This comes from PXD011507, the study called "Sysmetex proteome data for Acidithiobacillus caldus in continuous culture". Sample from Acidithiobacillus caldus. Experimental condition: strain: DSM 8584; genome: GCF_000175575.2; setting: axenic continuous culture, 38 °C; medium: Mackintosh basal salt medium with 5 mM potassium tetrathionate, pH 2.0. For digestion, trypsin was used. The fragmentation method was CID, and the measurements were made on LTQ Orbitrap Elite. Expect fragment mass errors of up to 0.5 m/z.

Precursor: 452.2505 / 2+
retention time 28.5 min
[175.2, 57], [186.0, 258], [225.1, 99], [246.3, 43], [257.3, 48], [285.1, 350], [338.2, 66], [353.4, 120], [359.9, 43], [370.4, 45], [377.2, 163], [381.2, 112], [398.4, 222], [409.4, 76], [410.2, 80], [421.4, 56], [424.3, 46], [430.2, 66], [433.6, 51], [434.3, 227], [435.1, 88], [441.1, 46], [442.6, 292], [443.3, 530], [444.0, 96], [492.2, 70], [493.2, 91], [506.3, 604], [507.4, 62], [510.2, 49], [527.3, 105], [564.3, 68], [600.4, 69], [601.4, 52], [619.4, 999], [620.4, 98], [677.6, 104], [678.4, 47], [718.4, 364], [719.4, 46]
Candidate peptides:
1) ANVLETTR 0.99
Formula: C37H66N12O14 | Backbone bonds with an ion: 5 of 7 | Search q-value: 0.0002 | Protein: 3-isopropylmalate dehydrogenase (leuB, A0A1E7YRG8) | Residues: 191-198 | Neutral mass: 902.486 Da | Order not shown by the fragments: A1-N2
Matched peaks:
[175.2, 57] "y1", [186.0, 258] "b2", [225.1, 99] "unassigned", [246.3, 43] "unassigned", [257.3, 48] "a3", [285.1, 350] "b3", [338.2, 66] "unassigned", [353.4, 120] "unassigned", [359.9, 43] "y6++", [370.4, 45] "unassigned", [377.2, 163] "y3", [381.2, 112] "b4-NH3", [398.4, 222] "b4", [409.4, 76] "unassigned", [410.2, 80] "unassigned", [421.4, 56] "unassigned", [424.3, 46] "unassigned", [430.2, 66] "unassigned", [433.6, 51] "unassigned", [434.3, 227] "unassigned", [435.1, 88] "unassigned", [441.1, 46] "unassigned", [442.6, 292] "unassigned", [443.3, 530] "precursor-H2O++", [444.0, 96] "unassigned", [492.2, 70] "unassigned", [493.2, 91] "unassigned", [506.3, 604] "y4", [507.4, 62] "y4 isotope", [510.2, 49] "b5-NH3", [527.3, 105] "b5", [564.3, 68] "unassigned", [600.4, 69] "a6", [601.4, 52] "unassigned", [619.4, 999] "y5", [620.4, 98] "y5 isotope", [677.6, 104] "unassigned", [678.4, 47] "unassigned", [718.4, 364] "y6", [719.4, 46] "y6 isotope"